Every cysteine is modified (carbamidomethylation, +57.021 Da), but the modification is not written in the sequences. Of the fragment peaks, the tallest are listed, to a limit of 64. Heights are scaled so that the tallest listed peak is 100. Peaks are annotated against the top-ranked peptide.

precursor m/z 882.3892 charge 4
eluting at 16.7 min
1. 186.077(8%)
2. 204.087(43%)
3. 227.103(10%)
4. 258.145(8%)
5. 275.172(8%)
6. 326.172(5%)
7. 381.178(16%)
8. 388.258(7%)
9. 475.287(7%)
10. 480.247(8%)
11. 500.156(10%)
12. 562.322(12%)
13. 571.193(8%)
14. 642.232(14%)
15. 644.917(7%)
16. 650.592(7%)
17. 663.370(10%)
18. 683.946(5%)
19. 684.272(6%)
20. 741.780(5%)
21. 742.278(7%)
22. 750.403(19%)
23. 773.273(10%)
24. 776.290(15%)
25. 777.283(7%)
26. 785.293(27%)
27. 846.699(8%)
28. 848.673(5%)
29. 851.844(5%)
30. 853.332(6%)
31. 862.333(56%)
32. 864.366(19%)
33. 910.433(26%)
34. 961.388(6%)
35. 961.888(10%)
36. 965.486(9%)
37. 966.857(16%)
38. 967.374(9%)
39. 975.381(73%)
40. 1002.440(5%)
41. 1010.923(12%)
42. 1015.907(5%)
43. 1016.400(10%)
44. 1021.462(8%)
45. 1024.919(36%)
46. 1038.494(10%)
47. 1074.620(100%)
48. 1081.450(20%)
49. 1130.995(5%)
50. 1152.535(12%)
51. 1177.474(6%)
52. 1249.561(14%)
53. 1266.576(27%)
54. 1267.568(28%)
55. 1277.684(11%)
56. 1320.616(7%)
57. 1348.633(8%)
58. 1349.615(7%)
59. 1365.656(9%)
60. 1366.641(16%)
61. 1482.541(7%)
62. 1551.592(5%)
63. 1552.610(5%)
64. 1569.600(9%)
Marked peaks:
internal-PE 227.103
y2-NH3 258.145
y2 275.172
internal-PEV 326.172
internal-PGPE 381.178
y3 388.258
y4 475.287
internal-PGPEV 480.247
b4 500.156
y5 562.322
b5 571.193
b6 642.232
b18^3 650.592
y6 663.370
b12^2 684.272
b13^2 741.780
b13^2+i 742.278
y7 750.403
b7 773.273
b14-H2O^2 776.290
b14^2 785.293
b16-H2O^2 853.332
b16^2 862.333
y8 910.433
b18-NH3^2 966.857
b18^2 975.381
b19-H2O^2 1015.907
b19-NH3^2 1016.400
y9-NH3 1021.462
b19^2 1024.919
y9 1038.494
b20^2 1081.450
b21^2 1130.995
y10 1152.535
y11-NH3 1249.561
y11 1266.576
y11+i 1267.568
y12-NH3 1348.633
y12 1365.656
b13 1482.541
b14-H2O 1551.592
b14 1569.600
Candidate: CSHDAAMSQNHQDSPGPEVIVNNQCSTSSLQK, probability 99%
Calculated monoisotopic mass: 3525.5307 Da
Mass error: -0.9 ppm
Intensity explained: 66%
Backbone bonds with an ion: 21 of 31
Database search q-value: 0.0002
Protein: A-kinase anchor protein 4 (AKAP4, A0A8U0MUB6)
Order taken from the database: C1-D4, S8-Q12, P15-G16, P17-E18, Q31-K32

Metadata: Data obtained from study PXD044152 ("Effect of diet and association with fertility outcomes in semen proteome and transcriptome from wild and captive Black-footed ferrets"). Origin (species): Mustela nigripes. Semen from wild and captive black-footed ferrets kept on different diets (wild prairie dog diet, control horsemeat diet, vitamin E supplemented diet, carcass diet) was profiled by proteomics and transcriptomics to explore links between diet, captivity and fertility. For proteomics, semen from animals of the same diet group was pooled because protein amounts were small. Experimental condition: material: semen (pooled by diet group); method: C18 nanoLC 60 min, Orbitrap Exploris 480, data-dependent acquisition. Peptides were generated by digestion with trypsin.